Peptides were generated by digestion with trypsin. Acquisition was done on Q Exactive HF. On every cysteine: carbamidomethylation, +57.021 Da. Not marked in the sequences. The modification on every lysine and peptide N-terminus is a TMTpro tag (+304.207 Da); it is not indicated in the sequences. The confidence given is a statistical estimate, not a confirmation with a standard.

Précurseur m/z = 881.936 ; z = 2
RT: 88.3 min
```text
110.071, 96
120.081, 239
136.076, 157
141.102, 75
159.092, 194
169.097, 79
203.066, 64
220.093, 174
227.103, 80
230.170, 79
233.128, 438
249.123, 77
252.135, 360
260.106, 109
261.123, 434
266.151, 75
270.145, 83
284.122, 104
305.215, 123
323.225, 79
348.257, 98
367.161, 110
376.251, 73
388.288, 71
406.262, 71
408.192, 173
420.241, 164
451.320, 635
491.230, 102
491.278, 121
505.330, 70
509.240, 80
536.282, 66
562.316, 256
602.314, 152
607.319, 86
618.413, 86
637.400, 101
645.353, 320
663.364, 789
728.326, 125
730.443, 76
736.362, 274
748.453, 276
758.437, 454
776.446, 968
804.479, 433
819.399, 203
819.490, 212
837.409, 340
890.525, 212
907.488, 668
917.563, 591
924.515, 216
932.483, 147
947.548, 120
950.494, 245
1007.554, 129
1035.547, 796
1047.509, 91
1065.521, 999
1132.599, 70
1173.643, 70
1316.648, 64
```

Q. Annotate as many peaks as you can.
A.
- 220.093: y2 +SN
- 728.326: y6
- 420.241: b1 +D
- 491.278: b2 +A
- 562.316: b3 +A
- 663.364: b4 +T
- 776.446: b5 +I
- 907.488: b6 +M
- 1035.547: b7 +Q
- 1132.599: b8 +P
- 203.066: y2-NH3
- 645.353: b4-H2O
- 758.437: b5-H2O
- 748.453: a5
- 1007.554: a7
- 408.192: int. PYF
- 509.240: int. PYFT
- 120.081: immonium F
- 136.076: immonium Y
- 305.215: tag ion

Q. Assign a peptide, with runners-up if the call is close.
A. DAATIMQPYFTSN (0.99)

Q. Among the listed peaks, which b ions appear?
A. b1, b2, b3, b4, b5, b6, b7 and b8.